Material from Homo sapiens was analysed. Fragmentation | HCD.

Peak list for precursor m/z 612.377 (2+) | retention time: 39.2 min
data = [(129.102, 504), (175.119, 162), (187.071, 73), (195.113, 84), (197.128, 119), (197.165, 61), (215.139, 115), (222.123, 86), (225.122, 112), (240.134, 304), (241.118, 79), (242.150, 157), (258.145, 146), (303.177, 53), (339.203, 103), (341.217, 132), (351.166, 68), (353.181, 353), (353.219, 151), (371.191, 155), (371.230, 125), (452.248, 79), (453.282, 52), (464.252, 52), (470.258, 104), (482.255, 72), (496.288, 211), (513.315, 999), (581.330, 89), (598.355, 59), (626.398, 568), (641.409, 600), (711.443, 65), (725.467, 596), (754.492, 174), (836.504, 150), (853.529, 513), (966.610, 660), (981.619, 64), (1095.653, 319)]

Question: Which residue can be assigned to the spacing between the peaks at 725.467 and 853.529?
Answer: Observed difference: 128.062. Matching residue: glutamine (Q). Residue mass: 128.059.

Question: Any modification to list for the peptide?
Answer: No, there is none to report.

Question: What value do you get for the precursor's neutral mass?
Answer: Subtract 1.00728 from the m/z and multiply the result by 2: 1222.739 Da.

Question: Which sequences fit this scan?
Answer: KEIQVIPLQR (prob. 0.99)

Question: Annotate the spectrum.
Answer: y1 (175.119); b2-H2O (240.134); b2-NH3 (241.118); internal-IQ (242.150); b2 (258.145); y2 (303.177); internal-PLQ (339.203); internal-IQV (341.217); internal-EIQ-H2O (353.181); b3-H2O (353.219); internal-EIQ (371.191); b3 (371.230); internal-EIQV (470.258); y4-NH3 (496.288); y4 (513.315); b5-NH3 (581.330); b5 (598.355); y5 (626.398); b6 (711.443); y6 (725.467); y7-NH3 (836.504); y7 (853.529); y8 (966.610); y9 (1095.653)